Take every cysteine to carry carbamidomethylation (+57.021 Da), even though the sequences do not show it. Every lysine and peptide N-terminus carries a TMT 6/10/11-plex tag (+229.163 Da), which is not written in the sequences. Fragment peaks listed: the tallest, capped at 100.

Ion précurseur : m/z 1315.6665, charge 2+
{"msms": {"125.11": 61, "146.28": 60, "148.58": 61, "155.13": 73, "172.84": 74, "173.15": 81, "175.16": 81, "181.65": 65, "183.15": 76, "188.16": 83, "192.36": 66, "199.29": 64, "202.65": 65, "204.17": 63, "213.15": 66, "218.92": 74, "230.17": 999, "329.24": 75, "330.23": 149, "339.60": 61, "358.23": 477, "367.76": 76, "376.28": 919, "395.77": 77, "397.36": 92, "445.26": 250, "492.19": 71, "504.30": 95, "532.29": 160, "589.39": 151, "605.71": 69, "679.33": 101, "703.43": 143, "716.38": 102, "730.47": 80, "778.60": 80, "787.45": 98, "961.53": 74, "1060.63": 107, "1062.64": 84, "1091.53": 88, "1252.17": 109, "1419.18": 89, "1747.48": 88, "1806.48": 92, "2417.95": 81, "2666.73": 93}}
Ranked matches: {"QSSM[Oxidation]TVM[Oxidation]EAQESPLFNNVK": "probable, 90%"}
Mods: oxidation on M4 and oxidation on M7; Molecular formula: C106[13C]8H186N26[15N]2O38S2; Calculated mass: 2629.3133 Da; Mass error: +1.9 ppm; Matched intensity: 58%; Bond coverage: 8 of 18; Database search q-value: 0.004; Order taken from the database: T5-S12, P13-F15, N17-V18
Peak annotations:
cleaved tag 230.17
y1 376.28
b1 358.23
b2 445.26
b3 532.29
y3 589.39
a1 330.23
y4 703.43
y7 1060.63
b5-CH4SO 716.38
b4 679.33
a3 504.30

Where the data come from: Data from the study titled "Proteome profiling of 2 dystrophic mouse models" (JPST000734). Species sampled: Mus musculus. Experimental condition: strain: C57BL/6 background; material: tibialis anterior muscle; health: mixed: healthy and Duchenne muscular dystrophy models; time: 16 weeks of age; multiplexed genotypes: wild type, mdx, mdx52 (3 mice each); fraction: IEF fraction 57. Protease: trypsin. These are HCD spectra acquired on Q Exactive.